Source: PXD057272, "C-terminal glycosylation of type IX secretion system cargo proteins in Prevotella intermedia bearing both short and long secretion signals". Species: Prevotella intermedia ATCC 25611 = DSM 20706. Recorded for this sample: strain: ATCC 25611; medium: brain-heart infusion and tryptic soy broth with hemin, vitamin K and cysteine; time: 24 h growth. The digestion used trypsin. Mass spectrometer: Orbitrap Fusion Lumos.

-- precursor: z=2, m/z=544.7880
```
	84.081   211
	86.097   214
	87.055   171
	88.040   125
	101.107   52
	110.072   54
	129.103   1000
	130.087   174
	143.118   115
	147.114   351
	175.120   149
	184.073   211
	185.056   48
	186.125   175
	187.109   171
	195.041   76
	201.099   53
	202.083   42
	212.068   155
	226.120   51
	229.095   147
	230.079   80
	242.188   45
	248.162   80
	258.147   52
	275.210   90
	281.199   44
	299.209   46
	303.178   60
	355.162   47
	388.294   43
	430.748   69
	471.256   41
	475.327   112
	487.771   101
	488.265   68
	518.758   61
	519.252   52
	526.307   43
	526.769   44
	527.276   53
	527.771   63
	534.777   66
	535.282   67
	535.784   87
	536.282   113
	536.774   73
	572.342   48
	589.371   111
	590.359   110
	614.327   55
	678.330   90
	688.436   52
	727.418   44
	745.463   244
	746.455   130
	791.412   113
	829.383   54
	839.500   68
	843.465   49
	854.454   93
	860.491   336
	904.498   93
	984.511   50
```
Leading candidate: NNDGVNSLKK
Chance of being right: 0.99
PTMs: none
Monoisotopic mass: 1087.5622 Da
Precursor error: -0.7 ppm
Intensity explained: 57%
Backbone bonds with an ion: 9 of 9
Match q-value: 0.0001
Protein: TerD domain-containing protein (CUB97_09260, A0A2M8MB32)
Order not shown by the fragments: none
Identified fragments: [(84.081, "immonium K-17"), (86.097, "immonium L/I"), (87.055, "a1"), (88.040, "immonium D"), (101.107, "immonium K"), (129.103, "y1-18"), (130.087, "y1-17"), (147.114, "y1"), (201.099, "a2"), (212.068, "b2-17"), (229.095, "b2"), (275.210, "y2"), (388.294, "y3"), (430.748, "y8^2"), (475.327, "y4"), (487.771, "y9^2"), (535.784, "precursor-18^2"), (536.282, "precursor-17^2"), (572.342, "y5-17"), (589.371, "y5"), (688.436, "y6"), (745.463, "y7"), (843.465, "y8-17"), (860.491, "y8")]